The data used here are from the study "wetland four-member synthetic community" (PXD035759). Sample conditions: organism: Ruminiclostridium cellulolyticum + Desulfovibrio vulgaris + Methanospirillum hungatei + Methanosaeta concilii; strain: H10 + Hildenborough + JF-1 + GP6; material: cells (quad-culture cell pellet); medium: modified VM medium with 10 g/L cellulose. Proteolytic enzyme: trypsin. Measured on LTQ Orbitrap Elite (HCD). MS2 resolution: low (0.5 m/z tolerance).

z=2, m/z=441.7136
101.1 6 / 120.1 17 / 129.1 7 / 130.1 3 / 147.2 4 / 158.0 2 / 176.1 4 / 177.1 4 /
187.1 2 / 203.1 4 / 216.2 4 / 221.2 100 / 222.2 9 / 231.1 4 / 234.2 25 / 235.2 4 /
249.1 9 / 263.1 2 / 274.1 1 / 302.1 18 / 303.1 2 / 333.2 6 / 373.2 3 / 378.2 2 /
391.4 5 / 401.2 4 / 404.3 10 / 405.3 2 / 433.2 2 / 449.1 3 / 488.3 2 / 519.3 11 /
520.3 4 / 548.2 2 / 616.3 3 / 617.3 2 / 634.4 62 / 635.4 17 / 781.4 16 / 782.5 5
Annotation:
  147.2 y1 +K
  234.2 y2 +S
  333.2 y3 +V
  404.3 y4 +A
  519.3 y5 +D
  634.4 y6 +D
  781.4 y7 +F
  391.4 y7^2
  249.1 b2 +TF
  129.1 y1-H2O
  216.2 y2-H2O
  616.3 y6-H2O
  231.1 b2-H2O
  221.2 a2
  120.1 imm. F
  405.3 y4 iso1
  520.3 y5 iso1
  635.4 y6 iso1
  782.5 y7 iso1
Ranking:
1. TFDDAVSK (confidence 99%)
Molecular formula: C38H59N9O15 | Calculated mass: 881.4131 Da | Cleavages seen: 7 of 7 | Species: Ruminiclostridium cellulolyticum | Measured neutral mass: 881.413 Da